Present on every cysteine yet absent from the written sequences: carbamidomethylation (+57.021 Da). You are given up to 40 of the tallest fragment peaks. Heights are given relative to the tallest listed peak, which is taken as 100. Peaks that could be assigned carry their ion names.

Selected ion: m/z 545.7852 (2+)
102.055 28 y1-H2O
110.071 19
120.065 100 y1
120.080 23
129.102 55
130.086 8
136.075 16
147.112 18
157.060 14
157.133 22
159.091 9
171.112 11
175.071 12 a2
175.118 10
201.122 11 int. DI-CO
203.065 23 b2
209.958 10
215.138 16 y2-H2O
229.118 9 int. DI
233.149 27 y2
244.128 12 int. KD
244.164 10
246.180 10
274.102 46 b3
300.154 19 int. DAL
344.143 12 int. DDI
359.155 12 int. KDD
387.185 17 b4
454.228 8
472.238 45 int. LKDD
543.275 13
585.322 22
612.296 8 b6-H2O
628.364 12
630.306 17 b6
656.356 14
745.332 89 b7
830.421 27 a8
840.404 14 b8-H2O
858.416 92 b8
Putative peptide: SDALKDDIIT
Match confidence: 0.99
PTMs: none | Calculated monoisotopic mass: 1089.5554 Da | Precursor mass error: +0.4 ppm | Share of listed intensity explained: 68% | Cleavages seen: 7 of 9 | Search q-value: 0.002 | Measured neutral mass: 1089.556 Da | Specificity: one end was not made by the enzyme | Order taken from the database: S1-D2, K5-D6

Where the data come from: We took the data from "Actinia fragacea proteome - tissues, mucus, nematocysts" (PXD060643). Species sampled: Actinia fragacea. Sample details: extract: SDT buffer protein extract, trypsin digest. The protease used was trypsin. The spectra were recorded on Q Exactive HF.